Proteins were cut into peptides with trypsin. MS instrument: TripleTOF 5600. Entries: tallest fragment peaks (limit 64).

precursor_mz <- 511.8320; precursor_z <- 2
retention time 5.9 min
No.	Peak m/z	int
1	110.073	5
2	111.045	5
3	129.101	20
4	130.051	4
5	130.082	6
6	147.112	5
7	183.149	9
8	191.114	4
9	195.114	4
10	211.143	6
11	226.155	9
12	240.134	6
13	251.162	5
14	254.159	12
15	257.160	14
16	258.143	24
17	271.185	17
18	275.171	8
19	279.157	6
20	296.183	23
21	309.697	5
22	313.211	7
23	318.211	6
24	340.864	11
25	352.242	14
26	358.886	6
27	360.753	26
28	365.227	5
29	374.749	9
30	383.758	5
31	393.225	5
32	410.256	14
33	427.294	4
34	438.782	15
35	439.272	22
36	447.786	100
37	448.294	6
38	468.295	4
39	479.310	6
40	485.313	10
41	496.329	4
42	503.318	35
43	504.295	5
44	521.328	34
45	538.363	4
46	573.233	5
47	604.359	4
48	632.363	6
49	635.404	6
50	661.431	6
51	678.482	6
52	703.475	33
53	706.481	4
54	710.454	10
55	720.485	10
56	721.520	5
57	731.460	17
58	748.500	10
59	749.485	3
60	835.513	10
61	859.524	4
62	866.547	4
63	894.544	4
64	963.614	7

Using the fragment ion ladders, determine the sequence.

With m/z 511.8320 and charge 2+, the precursor has a neutral mass of 1021.649 Da.

y ladder (C-terminus first), start = water + proton (19.018):
y1 147.112: +128.094 = K
y2 275.171: +128.059 = Q
y4 485.313: +210.142 = possibly L/I + P
y6 710.454: +225.141 = possibly K + P
y7 866.547: +156.093 = R
The last y ion falls 156.11 short of MH+, which corresponds to R

Here is the b series, read from the N-terminus and starting from a proton (1.007):
b2 313.211: +312.204 = a mass that would fit R + R
b3 410.256: +97.045 = P
b4 538.363: +128.107 = K
b5 635.404: +97.041 = P
b6 748.500: +113.096 = L/I
How far from the last b ion to MH+ minus water? 256.15 = possibly K + Q

Peptide matched to the spectrum: RRPKPIQK, computed mass 1021.651 Da. The steps do not tell L from I, so the letters chosen there are not shown by the ladders.

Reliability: secure
Explained peaks: 503.318 = precursor-NH3^2+; 521.328 = b4-NH3; 258.143 = y2-NH3; 296.183 = b2-NH3; 129.101 = y1-H2O; 731.460 = b6-NH3; 438.782 = b7^2+; 257.160 = y2-H2O; 410.256 = b3; 710.454 = y6; 748.500 = b6; 485.313 = y4; 374.749 = b6^2+; 275.171 = y2; 313.211 = b2; 318.211 = b5^2+; 479.310 = int(RPKP); 635.404 = b5; 147.112 = y1; 309.697 = b5-NH3^2+; 866.547 = y7; 538.363 = b4; 859.524 = b7-NH3